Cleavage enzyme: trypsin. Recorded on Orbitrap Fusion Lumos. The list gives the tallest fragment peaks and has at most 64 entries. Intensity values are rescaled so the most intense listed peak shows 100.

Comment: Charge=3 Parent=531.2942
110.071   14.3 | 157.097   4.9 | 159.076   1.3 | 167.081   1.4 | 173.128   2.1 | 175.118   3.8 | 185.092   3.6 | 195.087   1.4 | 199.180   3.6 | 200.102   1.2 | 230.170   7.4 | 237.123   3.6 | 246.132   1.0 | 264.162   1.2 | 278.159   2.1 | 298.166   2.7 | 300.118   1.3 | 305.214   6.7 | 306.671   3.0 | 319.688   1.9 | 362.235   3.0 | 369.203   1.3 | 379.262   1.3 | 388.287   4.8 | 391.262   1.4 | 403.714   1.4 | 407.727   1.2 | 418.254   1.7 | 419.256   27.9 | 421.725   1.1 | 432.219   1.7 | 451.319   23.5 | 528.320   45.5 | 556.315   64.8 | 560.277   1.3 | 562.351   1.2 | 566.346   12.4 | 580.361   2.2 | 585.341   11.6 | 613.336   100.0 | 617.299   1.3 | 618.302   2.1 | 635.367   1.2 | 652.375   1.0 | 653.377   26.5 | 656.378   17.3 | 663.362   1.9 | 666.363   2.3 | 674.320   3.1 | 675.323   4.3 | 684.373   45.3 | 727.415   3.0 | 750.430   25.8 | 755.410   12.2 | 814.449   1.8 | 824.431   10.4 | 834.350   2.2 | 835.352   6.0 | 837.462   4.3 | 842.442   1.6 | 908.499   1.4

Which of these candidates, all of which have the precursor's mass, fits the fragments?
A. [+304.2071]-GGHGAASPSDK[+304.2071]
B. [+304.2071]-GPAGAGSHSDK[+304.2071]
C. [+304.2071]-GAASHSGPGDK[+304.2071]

[+304.2071]-GGHGAASPSDK[+304.2071], listed as A.

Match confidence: firm, 99%
Fragment annotation: 613.34 [b4]; 556.32 [b3]; 528.32 [a3]; 684.37 [b5]; 419.26 [b2]; 653.38 [y3]; 750.43 [y4]; 451.32 [y1]; 656.38 [a5]; 110.07 [immonium H]; 566.35 [y2]; 755.41 [b6]; 585.34 [a4]; 824.43 [b7-H2O]; 305.21 [cleaved tag]; 157.10 [internal-SP-CO]; 837.46 [y5]; 185.09 [internal-SP]; 727.42 [a6]; 362.24 [b1]; 298.17 [b4-H2O(2+)]; 666.36 [b5-H2O]; 814.45 [a7]; 842.44 [b7]; 391.26 [a2]; 908.50 [y6]; 195.09 [internal-GH]; 167.08 [internal-SP-H2O]; 159.08 [internal-AS]; 369.20 [b6-H2O(2+)]; 300.12 [internal-PSD]; 200.10 [internal-GAA]; 635.37 [y3-H2O]; 421.73 [b7(2+)]